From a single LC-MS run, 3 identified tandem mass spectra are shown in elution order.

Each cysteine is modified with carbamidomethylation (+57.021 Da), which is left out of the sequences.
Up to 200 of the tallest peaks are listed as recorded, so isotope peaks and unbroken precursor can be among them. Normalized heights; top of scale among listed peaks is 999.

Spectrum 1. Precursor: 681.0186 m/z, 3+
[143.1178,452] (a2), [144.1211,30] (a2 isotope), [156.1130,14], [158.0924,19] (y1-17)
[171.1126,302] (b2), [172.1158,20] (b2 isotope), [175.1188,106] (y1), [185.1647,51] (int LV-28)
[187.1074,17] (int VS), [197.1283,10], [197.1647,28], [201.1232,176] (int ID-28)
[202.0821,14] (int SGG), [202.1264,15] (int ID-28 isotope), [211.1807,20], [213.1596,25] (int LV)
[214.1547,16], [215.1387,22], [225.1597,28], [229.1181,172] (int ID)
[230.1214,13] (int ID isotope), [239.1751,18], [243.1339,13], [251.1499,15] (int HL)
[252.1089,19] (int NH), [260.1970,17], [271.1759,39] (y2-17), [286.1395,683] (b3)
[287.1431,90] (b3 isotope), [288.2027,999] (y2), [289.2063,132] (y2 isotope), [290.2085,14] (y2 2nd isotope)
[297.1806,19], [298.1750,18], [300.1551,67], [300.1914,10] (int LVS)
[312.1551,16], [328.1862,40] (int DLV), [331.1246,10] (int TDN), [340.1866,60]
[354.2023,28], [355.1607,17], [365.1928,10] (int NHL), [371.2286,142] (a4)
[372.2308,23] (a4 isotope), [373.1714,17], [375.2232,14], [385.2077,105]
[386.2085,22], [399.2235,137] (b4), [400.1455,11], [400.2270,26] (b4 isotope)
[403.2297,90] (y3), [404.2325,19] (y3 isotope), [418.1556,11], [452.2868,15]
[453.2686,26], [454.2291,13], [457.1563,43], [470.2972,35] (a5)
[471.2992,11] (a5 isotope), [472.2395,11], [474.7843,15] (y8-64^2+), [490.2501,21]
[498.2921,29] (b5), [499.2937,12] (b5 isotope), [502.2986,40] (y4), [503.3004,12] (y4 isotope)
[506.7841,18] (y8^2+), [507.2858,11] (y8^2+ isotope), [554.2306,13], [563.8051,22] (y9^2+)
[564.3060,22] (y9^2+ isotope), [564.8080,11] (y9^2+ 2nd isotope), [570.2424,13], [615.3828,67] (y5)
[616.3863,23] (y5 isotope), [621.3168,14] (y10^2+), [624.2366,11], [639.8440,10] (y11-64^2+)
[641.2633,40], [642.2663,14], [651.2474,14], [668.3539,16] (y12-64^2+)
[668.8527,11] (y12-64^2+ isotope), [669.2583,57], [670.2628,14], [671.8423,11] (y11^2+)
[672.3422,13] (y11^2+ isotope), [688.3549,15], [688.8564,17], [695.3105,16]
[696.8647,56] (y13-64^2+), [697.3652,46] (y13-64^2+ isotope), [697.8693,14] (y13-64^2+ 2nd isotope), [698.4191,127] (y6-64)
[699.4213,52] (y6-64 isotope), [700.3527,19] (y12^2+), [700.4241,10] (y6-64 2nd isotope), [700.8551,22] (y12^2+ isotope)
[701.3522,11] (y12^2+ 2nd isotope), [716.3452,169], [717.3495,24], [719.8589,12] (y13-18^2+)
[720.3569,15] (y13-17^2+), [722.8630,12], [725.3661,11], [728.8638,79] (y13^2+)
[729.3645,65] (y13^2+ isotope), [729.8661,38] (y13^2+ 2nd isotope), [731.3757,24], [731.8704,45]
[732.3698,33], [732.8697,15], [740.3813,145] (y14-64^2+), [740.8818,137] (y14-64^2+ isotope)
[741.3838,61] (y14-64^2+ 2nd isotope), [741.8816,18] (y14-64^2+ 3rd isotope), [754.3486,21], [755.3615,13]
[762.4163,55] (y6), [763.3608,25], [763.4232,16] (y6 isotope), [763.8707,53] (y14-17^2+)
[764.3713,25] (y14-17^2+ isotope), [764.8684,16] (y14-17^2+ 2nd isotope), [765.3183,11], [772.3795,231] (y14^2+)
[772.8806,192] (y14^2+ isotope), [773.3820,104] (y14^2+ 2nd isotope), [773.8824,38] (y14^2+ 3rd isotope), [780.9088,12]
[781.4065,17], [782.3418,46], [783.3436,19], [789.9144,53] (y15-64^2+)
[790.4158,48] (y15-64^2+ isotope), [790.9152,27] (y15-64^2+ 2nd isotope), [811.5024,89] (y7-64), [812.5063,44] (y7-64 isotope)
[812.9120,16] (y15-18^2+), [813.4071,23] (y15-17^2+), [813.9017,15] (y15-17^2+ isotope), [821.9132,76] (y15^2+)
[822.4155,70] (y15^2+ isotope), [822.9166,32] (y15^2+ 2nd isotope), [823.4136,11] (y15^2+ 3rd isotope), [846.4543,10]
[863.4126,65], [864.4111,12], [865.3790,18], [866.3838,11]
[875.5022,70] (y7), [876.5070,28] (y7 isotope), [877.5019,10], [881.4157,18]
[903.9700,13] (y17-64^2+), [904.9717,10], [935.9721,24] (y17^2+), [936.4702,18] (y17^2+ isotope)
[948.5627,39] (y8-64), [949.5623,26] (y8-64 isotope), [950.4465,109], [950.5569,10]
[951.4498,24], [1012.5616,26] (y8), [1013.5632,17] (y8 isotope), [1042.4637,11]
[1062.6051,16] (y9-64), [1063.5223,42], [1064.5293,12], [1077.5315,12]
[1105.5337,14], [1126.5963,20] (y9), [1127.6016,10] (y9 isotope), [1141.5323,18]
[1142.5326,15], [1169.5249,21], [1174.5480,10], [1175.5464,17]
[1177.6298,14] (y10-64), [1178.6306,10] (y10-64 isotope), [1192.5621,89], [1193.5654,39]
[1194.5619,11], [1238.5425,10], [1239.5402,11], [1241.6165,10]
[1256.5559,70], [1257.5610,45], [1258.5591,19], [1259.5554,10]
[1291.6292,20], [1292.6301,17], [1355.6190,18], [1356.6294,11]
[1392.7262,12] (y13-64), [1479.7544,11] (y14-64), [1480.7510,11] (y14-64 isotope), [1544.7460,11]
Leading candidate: GIDLVSGGTDNHLM(ox)LVDLR
Chance of being right: 0.99

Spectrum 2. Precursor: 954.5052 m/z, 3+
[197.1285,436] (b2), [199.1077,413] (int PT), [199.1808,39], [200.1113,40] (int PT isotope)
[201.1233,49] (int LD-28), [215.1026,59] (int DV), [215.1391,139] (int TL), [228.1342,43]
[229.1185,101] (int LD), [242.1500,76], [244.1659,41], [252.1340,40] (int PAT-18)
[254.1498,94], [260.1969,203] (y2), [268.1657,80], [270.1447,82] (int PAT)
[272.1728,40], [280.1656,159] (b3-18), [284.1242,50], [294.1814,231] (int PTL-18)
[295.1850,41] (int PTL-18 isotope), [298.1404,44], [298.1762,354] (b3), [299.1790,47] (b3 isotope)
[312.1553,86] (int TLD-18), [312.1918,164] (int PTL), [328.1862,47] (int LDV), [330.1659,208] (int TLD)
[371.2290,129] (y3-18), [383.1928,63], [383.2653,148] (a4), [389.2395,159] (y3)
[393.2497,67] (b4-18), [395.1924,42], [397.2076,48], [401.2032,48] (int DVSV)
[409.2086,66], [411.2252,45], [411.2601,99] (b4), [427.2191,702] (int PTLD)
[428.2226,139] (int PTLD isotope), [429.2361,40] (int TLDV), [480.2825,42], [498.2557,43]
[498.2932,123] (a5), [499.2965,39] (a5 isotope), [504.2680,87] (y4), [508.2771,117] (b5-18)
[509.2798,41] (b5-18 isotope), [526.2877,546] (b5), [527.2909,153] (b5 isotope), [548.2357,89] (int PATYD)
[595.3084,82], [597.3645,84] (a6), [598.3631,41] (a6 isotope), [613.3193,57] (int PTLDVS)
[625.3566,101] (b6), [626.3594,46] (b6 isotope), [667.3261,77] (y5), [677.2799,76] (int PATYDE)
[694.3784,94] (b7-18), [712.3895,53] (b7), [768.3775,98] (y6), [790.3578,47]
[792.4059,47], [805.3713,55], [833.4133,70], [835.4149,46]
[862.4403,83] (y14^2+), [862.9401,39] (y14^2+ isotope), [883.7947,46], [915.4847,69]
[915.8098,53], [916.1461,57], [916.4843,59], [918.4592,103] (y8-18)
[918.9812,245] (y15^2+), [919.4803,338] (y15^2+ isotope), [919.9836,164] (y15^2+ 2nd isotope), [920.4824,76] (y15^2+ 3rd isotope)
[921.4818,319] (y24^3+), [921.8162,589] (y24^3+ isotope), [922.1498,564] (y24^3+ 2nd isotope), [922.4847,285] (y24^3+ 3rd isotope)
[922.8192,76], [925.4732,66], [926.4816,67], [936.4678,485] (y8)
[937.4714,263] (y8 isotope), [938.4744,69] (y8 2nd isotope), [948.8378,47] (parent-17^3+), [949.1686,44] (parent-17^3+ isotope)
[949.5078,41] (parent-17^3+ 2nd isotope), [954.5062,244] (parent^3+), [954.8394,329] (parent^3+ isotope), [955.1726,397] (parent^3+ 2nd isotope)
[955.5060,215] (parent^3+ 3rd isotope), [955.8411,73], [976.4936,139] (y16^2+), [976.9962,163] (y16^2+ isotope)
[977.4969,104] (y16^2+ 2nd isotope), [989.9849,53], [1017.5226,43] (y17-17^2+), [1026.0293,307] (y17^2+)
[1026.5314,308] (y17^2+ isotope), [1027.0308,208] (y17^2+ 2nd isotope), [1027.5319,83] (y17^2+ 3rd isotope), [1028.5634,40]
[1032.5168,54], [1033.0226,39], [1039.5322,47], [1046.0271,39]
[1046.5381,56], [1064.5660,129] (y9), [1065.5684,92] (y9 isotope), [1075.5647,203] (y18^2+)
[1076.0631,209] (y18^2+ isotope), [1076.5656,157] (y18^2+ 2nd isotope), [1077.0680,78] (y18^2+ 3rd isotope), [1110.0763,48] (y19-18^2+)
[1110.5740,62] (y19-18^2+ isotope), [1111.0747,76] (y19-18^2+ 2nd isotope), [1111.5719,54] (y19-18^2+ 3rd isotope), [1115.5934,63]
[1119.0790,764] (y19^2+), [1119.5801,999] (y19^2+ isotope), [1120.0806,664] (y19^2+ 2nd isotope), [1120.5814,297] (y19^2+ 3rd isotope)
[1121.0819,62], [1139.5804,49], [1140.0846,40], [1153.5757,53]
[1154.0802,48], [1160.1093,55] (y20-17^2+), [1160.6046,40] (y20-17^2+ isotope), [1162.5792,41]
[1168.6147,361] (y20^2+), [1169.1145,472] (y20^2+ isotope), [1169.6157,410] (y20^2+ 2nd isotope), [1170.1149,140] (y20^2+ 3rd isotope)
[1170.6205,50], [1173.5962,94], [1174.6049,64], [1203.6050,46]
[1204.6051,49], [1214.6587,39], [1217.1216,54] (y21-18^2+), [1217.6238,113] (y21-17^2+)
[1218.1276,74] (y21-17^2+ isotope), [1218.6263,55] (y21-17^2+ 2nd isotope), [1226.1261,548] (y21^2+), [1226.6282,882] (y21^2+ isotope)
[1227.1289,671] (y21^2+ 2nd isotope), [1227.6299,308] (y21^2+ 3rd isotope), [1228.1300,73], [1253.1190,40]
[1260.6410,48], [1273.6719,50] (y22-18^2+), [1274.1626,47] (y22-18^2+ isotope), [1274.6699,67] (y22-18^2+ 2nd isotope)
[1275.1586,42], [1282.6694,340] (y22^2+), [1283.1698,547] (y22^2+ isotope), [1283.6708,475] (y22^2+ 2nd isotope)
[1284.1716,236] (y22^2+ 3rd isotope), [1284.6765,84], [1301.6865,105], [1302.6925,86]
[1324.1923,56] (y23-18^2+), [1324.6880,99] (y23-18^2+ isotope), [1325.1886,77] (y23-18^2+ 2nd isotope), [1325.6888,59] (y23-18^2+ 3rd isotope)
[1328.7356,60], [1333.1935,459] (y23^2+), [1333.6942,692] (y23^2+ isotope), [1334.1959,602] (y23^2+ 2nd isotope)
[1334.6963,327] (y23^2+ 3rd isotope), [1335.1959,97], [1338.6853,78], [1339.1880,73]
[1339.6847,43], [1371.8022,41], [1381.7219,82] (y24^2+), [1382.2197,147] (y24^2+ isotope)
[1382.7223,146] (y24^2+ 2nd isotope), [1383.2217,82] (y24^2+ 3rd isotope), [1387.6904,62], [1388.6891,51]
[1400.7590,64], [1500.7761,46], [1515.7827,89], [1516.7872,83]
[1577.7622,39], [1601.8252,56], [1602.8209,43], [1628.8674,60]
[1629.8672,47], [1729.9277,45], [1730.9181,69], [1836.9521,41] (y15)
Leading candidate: VPTLDVSVVDLTCRLEKPATYDEIK
Chance of being right: 0.99

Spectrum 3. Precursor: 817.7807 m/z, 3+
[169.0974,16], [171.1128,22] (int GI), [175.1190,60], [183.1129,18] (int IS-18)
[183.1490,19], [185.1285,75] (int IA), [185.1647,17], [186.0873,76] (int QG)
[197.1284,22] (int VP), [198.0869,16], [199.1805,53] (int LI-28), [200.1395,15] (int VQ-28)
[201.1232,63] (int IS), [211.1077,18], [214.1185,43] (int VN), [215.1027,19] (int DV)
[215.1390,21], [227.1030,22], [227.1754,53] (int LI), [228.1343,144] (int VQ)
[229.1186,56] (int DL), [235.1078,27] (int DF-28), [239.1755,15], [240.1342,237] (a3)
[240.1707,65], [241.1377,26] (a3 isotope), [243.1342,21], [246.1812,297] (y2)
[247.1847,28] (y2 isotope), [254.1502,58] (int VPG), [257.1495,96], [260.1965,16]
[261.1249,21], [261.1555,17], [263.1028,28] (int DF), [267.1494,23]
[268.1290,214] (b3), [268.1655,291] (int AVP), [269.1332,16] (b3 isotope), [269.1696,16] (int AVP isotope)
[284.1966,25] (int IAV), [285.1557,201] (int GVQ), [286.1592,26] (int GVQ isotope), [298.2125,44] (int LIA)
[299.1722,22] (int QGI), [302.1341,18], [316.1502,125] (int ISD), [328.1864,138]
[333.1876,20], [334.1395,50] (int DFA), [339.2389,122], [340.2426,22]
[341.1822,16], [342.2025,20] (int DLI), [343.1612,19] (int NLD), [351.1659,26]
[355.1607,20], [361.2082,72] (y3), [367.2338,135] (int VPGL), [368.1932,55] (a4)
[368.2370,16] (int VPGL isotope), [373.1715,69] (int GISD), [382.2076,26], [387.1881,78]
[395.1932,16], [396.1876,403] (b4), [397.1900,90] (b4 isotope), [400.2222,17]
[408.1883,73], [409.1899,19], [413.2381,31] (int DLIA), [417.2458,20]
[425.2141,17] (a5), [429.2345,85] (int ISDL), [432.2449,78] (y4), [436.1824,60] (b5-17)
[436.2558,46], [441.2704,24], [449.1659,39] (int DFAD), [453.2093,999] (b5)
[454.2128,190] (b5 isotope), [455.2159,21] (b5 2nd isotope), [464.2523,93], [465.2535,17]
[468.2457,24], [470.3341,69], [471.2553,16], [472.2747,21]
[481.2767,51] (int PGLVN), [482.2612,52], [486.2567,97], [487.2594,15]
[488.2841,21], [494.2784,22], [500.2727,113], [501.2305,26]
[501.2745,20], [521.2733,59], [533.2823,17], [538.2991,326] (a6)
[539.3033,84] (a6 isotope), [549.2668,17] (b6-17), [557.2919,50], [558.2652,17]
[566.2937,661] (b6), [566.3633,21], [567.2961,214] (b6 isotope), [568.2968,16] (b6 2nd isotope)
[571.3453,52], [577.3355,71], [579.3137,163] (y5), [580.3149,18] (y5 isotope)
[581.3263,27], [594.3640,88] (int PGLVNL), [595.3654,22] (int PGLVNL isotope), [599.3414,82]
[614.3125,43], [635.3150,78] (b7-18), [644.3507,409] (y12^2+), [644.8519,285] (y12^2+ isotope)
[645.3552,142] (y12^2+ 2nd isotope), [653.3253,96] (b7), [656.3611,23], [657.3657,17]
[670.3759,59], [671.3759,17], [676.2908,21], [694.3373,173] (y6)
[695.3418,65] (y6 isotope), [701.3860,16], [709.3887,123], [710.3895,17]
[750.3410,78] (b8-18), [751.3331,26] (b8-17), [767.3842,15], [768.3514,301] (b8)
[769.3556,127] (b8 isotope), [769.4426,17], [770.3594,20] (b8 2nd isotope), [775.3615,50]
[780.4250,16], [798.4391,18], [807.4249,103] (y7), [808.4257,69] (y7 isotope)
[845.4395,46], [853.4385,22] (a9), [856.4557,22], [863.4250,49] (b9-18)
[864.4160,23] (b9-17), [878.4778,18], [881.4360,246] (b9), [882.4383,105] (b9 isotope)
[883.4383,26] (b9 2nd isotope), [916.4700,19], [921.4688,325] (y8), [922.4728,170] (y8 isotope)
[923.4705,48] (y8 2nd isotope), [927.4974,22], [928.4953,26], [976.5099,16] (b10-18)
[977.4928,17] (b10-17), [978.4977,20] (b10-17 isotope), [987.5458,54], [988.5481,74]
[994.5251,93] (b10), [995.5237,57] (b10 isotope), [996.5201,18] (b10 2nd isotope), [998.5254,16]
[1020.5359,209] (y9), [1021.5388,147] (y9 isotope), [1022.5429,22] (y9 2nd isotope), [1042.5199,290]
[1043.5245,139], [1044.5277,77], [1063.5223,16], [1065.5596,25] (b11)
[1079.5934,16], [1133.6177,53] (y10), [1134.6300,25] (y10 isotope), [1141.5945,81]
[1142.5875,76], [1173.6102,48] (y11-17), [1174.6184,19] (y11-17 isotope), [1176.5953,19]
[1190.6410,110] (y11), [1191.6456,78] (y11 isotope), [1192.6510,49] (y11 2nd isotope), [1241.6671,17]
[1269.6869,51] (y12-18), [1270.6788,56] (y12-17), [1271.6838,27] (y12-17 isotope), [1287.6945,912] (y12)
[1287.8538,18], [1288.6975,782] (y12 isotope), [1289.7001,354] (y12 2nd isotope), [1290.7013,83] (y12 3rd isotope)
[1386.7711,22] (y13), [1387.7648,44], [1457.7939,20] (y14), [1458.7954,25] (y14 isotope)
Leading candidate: (pyro)-QGVQGISDLIAVPGLVNLDFADVK
Chance of being right: 0.99

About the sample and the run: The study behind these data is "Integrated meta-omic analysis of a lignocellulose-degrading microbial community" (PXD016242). The protein sample was treated with trypsin for digestion. Instrument: Q Exactive, HCD.